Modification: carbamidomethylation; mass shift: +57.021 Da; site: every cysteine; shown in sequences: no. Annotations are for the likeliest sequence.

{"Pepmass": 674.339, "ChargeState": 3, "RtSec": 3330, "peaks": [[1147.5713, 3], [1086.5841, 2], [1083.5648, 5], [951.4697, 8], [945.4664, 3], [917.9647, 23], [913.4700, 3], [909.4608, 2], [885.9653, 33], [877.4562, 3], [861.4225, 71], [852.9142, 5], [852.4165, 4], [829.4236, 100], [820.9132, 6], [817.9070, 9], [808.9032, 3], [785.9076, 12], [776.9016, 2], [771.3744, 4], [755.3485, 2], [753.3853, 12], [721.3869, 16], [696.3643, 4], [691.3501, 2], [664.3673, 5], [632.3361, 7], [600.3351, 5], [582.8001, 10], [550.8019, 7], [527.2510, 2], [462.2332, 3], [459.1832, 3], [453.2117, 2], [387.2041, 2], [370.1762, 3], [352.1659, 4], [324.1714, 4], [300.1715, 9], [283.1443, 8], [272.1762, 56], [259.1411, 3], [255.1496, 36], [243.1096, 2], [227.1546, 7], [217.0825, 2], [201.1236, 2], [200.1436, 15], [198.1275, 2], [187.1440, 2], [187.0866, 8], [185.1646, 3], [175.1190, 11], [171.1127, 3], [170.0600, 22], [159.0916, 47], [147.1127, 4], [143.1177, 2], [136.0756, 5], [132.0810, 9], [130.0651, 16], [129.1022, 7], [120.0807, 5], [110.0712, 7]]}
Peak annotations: y1+ +R = 175.1190, y6+ = 755.3485, y8+ +PV = 951.4697, y10++ +GR = 582.8001, y11++ +V = 632.3361, y12++ +Q = 696.3643, y13++ +N = 753.3853, y14++ +E = 817.9070, y15++ +S = 861.4225, y16++ +L = 917.9647, b2+ +WL = 300.1715, b3+ +S = 387.2041, y2-NH3+ = 259.1411, y6-CH4SO+ = 691.3501, y10-NH3+ = 1147.5713, y10-CH4SO++ = 550.8019, y11-CH4SO++ = 600.3351, y12-CH4SO++ = 664.3673, y13-CH4SO++ = 721.3869, y14-CH4SO++ = 785.9076, y14-H2O++ = 808.9032, y15-CH4SO++ = 829.4236, y15-H2O++ = 852.4165, y15-NH3++ = 852.9142, y16-CH4SO++ = 885.9653, a2+ = 272.1762, int(LS) = 201.1236, int(SE) = 217.0825, int(NQ) = 243.1096, int(SENQ) = 459.1832, immonium F = 120.0807, immonium W = 159.0916
Top hit: WLSENQVGRPVFNAM(+15.99)TR - near certain, 99%
Modified residues: oxidation on M15
Calculated mass: 2019.9949 Da
Organism: Dehalobacter restrictus
Measured neutral mass: 2019.995 Da
Stretches of unproven order: G8-R9, P10-V11, F12-T16

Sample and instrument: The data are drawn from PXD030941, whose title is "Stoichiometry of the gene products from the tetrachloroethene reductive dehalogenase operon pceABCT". The sample was obtained from Dehalobacter restrictus. The sample was digested using trypsin. Which instrument and fragmentation? Orbitrap Exploris 480 and HCD.